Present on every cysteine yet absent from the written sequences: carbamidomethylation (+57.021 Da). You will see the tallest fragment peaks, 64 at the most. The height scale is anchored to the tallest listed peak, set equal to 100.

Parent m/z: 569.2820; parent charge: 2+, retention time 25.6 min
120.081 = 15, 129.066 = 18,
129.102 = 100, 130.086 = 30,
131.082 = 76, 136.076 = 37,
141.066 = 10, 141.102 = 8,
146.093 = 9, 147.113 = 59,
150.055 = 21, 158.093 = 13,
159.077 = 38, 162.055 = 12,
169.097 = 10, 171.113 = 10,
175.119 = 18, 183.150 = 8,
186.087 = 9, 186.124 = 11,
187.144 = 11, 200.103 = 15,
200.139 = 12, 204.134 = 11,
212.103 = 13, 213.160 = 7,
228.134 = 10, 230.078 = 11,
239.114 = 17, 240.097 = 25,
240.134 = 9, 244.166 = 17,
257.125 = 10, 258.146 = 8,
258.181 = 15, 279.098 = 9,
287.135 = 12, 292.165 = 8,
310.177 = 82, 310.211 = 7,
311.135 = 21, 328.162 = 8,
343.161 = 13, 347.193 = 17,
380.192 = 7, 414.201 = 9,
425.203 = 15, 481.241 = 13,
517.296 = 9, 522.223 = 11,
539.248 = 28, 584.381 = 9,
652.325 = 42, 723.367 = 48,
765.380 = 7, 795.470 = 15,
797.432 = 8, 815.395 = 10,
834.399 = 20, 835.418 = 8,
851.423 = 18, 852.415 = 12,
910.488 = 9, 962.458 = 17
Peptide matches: {"SAQQALNDYK": 0.99}
PTMs: none; Molecular formula: C48H76N14O18; Monoisotopic mass: 1136.5462 Da; Mass error: +2.9 ppm; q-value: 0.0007; Observed mass: 1136.549 Da; Order not shown by the fragments: S1-A2
Peak identities: 129.10 is y1-H2O; 130.09 is y1-NH3; 131.08 is a2; 136.08 is immonium Y; 141.07 is b2-H2O; 147.11 is y1; 159.08 is b2; 200.10 is AQ internal; 200.14 is LN-CO internal; 228.13 is LN internal; 230.08 is ND internal; 257.13 is QQ internal; 279.10 is DY internal; 287.14 is b3; 292.17 is y2-H2O; 310.18 is y2; 328.16 is AQQ internal; 343.16 is LND internal; 414.20 is ALND internal; 425.20 is y3; 481.24 is y8-H2O++; 522.22 is y4-NH3; 539.25 is y4; 652.33 is y5; 723.37 is y6; 834.40 is y7-NH3; 851.42 is y7; 962.46 is y8-NH3

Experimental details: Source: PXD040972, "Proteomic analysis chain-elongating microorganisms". Sample conditions: organism: Clostridium kluyveri-dominated enrichment culture; material: cell pellet; medium: mineral medium. Protease: trypsin. Instrument and fragmentation method: Q Exactive, HCD.